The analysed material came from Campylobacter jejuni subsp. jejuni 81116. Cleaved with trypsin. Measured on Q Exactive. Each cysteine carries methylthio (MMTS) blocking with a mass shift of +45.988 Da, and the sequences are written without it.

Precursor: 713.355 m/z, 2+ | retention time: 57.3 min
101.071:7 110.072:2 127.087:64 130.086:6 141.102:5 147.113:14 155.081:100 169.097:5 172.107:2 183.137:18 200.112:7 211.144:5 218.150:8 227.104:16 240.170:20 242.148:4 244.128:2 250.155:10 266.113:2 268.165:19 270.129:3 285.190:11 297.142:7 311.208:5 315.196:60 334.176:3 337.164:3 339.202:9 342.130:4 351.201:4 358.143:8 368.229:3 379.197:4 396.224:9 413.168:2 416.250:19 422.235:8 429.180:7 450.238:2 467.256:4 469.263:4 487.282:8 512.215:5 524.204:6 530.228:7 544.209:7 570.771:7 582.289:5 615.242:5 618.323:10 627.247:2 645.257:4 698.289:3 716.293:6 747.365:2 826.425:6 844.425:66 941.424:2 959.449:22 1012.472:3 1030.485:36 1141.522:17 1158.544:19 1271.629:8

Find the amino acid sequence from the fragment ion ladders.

In neutral form, the 2+ precursor at m/z 713.355 has a mass of 1424.695 Da.

We read the y series from the C-terminus, starting from water plus a proton (19.018):
y1 147.113: +128.095 = K
y2 218.150: +71.037 = A
y4 416.250: +198.100 = a gap that may be P + T (this step gives no order)
y5 487.282: +71.032 = A
y6 618.323: +131.041 = M
y7 747.365: +129.042 = E
y8 844.425: +97.060 = P
y9 959.449: +115.024 = D
y10 1030.485: +71.036 = A
y11 1158.544: +128.059 = Q
y12 1271.629: +113.085 = L/I
Beyond the last y ion, up to the whole peptide (MH+): 154.07 = a gap that may be G + P (this step gives no order)

b series (read from the N-terminus; start 1.007, a proton):
b2 155.081: +154.074 = a gap that may be G + P (this step gives no order)
b3 268.165: +113.084 = L/I
b4 396.224: +128.059 = Q
b5 467.256: +71.032 = A
b6 582.289: +115.033 = D

So far the sequence reads (154.074 Da)LQADPEMA(198.100 Da)AK, with masses in place of the unread parts. Mass does not tell L from I, so L stands for either.

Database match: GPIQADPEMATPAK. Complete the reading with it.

GP accounts for the 154.074 gap (calc. 154.074).
TP accounts for the 198.100 gap (calc. 198.100).
Calculated mass 1424.697 Da; observed 1424.695 Da.

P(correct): 0.99
Annotation: 155.081 b2, 844.425 y8, 127.087 a2, 1030.485 y10, 959.449 y9, 240.170 a3, 268.165 b3, 1158.544 y11, 416.250 y4, 1141.522 y11-NH3, 227.104 int(PE), 147.113 y1, 618.323 y6, 250.155 b3-H2O, 339.202 int(PIQ), 396.224 b4, 358.143 int(PEM), 218.150 y2, 487.282 y5, 1271.629 y12, 530.228 int(PEMAT), 429.180 int(PEMA), 570.771 y11-H2O^2+, 101.071 Q immonium, 130.086 y1-NH3, 582.289 b6, 169.097 int(PA), 141.102 int(PA-CO), 211.144 int(PI), 342.130 int(DPE), 379.197 b4-NH3, 467.256 b5, 242.148 int(IQ), 1012.472 y10-H2O, 368.229 a4, 413.168 int(ADPE), 747.365 y7, 450.238 b5-NH3